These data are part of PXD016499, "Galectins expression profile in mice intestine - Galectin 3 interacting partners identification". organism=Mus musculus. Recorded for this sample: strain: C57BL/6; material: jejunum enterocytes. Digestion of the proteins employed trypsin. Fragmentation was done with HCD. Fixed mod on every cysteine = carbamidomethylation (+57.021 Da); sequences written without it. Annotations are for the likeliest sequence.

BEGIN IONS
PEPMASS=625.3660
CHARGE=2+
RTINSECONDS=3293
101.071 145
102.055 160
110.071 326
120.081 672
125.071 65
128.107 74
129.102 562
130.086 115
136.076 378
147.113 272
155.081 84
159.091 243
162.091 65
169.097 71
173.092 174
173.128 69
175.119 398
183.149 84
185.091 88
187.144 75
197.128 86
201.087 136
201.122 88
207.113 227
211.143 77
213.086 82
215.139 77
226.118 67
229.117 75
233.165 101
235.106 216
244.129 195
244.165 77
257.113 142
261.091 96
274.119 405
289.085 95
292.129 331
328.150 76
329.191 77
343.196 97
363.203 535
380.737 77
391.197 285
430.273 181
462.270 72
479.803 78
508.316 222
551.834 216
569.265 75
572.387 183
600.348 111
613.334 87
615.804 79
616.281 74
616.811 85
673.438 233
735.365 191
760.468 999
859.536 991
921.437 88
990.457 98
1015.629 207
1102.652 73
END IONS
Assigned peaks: y1 = 175.119 | y5 = 572.387 | y6 = 673.438 | y7 = 760.468 | y7++ = 380.737 | y8 = 859.536 | y8++ = 430.273 | y9++ = 479.803 | y10 = 1015.629 | y10++ = 508.316 | y11 = 1102.652 | y11++ = 551.834 | b2 = 235.106 | b3 = 292.129 | b4 = 391.197 | b8 = 735.365 | b3-H2O = 274.119 | a2 = 207.113 | a4 = 363.203 | internal SGV-H2O = 226.118 | internal SGV = 244.129 | internal SGVV = 343.196 | imm(F) = 120.081
Top hit: FSGVVSTGLKVR, confident, 99%
Calculated mass: 1248.7190 Da
Error: -1.3 ppm
Bond coverage: 9 of 11
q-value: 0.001
Source protein: Elongation factor 2 (Eef2, P58252)
Residues whose order the peaks leave open: L9-V11